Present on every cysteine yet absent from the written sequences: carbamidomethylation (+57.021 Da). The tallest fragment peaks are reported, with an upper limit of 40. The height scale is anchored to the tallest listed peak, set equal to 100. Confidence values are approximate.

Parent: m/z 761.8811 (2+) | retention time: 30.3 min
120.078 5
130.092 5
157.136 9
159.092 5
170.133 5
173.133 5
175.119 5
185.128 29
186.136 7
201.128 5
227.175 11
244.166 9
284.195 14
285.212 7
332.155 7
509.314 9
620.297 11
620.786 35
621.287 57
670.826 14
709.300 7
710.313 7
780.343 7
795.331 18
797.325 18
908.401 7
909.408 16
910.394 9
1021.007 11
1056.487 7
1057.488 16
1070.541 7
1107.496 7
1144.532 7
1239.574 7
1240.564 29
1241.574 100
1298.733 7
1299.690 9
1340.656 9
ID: ALVPSFLSMDTEGR (confidence 0.90)
Modified residues: none; Error: -1.4 ppm; Observed mass: 1521.748 Da; Order not shown by the fragments: A1-L2, P4-F6, S8-G13
Peak identities: 120.078 immonium F, 157.136 a2, 175.119 y1, 185.128 b2, 284.195 b3, 620.297 y11^2+, 795.331 y7, 908.401 y8, 1239.574 y11

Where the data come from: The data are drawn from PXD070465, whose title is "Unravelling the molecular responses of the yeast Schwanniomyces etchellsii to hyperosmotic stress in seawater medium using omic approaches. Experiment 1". Conditions of this sample: organism: Schwanniomyces etchellsii; strain: CECT 11406; material: yeast cells. Proteins were subjected to digestion with trypsin. Instrument | TripleTOF 6600+.